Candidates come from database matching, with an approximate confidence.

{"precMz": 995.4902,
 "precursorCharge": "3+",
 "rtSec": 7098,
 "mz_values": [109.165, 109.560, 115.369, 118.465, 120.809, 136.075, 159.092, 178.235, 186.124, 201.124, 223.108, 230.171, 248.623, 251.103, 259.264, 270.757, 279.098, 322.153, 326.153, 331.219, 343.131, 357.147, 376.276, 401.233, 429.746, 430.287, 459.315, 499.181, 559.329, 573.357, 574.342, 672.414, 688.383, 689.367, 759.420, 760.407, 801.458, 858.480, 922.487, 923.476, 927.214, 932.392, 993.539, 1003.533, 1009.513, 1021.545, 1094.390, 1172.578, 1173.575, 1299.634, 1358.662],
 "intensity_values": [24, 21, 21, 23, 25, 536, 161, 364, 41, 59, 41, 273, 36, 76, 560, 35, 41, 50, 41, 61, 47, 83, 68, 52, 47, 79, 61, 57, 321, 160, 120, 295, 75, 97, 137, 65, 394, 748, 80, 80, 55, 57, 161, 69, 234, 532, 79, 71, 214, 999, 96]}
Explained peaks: 136.08 = imm Y, 159.09 = imm W, 223.11 = internal YS-CO, 230.17 = cleaved tag, 251.10 = internal YS, 279.10 = internal YD, 331.22 = b1, 376.28 = y1, 430.29 = b2, 459.32 = y2-H2O, 499.18 = internal GYYD, 559.33 = b3, 574.34 = y3, 672.41 = b4, 689.37 = y4, 760.41 = y5, 801.46 = b5, 858.48 = b6, 923.48 = y6, 1003.53 = b7-H2O, 1021.55 = b7, 1173.58 = y8, 1299.63 = b9
Top hit: [+229.1629]-TVEIEGYYDINVWYSYADN[-17.0265]TK[+229.1629]
How sure: 70%
Other candidates: none

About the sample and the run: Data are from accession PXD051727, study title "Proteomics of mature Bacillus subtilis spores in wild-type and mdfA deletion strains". This sample is of Bacillus subtilis PY79 origin. Experimental condition: strain: PY79; material: mature spores; extract: high pH reversed-phase peptide fraction; fraction: 4. The proteins had been digested by trypsin. Instrument = Orbitrap Fusion.